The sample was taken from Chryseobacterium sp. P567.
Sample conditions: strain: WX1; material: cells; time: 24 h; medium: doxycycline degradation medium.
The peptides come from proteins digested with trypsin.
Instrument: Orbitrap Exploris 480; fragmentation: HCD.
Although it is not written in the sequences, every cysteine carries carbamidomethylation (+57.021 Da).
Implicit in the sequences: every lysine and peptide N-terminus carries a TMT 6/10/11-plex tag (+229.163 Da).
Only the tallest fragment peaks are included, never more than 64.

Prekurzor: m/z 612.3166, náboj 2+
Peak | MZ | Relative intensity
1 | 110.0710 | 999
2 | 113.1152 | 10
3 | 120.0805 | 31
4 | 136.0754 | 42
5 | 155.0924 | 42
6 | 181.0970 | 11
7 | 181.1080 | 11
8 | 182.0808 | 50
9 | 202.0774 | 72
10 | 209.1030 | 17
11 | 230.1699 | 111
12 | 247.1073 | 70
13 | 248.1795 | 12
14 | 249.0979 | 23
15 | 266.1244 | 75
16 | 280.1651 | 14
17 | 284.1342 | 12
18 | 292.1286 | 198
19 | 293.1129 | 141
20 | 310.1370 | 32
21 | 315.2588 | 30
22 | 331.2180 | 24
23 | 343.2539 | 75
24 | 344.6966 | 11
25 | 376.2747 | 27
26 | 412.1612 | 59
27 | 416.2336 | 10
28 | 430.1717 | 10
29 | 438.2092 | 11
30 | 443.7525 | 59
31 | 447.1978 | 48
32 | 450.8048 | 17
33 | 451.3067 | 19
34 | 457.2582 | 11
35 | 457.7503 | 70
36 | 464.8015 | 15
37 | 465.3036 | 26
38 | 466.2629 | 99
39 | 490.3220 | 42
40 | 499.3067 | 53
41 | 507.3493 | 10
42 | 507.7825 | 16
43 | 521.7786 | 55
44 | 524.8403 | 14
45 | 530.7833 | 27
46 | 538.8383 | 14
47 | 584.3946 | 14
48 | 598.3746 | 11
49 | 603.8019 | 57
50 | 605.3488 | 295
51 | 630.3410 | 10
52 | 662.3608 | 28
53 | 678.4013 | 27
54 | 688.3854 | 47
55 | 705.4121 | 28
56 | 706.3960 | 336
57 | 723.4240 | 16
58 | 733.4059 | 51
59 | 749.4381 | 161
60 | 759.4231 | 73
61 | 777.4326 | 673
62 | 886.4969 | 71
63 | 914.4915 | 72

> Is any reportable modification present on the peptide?
No modifications to list.

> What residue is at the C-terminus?
The residue is tyrosine (Y).

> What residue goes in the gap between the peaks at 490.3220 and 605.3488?
The interval measures 115.0268 and matches aspartate (D), residue mass 115.0269.

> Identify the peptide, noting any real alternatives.
#1 LFDTAHQY (confident)

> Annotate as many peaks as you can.
110.0710 → immonium H
120.0805 → immonium F
136.0754 → immonium Y
181.1080 → AH-CO internal
182.0808 → y1+
209.1030 → AH internal
230.1699 → intact tag
266.1244 → HQ internal
292.1286 → y2-H2O+
293.1129 → y2-NH3+
310.1370 → y2+
315.2588 → a1+
343.2539 → b1+
430.1717 → y3-NH3+
438.2092 → TAHQ internal
447.1978 → y3+
457.7503 → b6++
490.3220 → b2+
521.7786 → b7++
603.8019 → prec-NH3++
605.3488 → b3+
678.4013 → a4+
688.3854 → b4-H2O+
706.3960 → b4+
749.4381 → a5+
759.4231 → b5-H2O+
777.4326 → b5+
886.4969 → a6+
914.4915 → b6+

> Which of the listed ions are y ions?
y1, y2 and y3.

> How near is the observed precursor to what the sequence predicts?
Theoretical m/z = 612.3165, thus error = +0.1 ppm.